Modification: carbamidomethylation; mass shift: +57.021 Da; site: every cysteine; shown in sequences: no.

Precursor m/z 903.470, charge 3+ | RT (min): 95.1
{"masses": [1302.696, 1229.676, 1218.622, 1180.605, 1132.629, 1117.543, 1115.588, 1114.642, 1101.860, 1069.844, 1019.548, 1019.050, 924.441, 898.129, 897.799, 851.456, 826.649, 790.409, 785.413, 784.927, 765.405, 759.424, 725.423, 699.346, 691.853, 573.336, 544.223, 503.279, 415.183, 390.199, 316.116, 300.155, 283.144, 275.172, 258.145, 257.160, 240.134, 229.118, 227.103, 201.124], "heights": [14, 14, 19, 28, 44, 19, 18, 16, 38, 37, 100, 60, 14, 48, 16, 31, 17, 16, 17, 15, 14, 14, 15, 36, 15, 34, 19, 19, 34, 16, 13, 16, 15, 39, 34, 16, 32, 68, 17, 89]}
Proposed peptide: DLADEKPENKPEIDELLQKLDQK [99%]
Modified residues: none | Formula: C117H194N30O43 | Monoisotopic mass: 2707.3916 Da | Explained intensity: 59% | Neutral mass: 2707.388 Da | Order not shown by the fragments: D1-L2, P7-K10, P11-I13, E15-L17, Q18-K19, Q22-K23
Annotation: 1019.548 = y17++ M+1, 201.124 = a2, 229.118 = b2, 1019.050 = y17++, 898.129 = precursor-NH3+++ M+1, 275.172 = y2, 258.145 = y2-NH3, 415.183 = b4, 503.279 = y4, 544.223 = b5, 227.103 = internal PE, 390.199 = y3, 1114.642 = y9, 897.799 = precursor-NH3+++, 300.155 = b3, 257.160 = y2-H2O, 784.927 = y13++, 759.424 = y6, 1229.676 = y10, 316.116 = internal ADE

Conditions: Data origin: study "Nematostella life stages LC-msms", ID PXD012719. The sample originates from Nematostella vectensis. Proteins were subjected to digestion with trypsin. The instrument was Q Exactive, and the fragmentation method was HCD.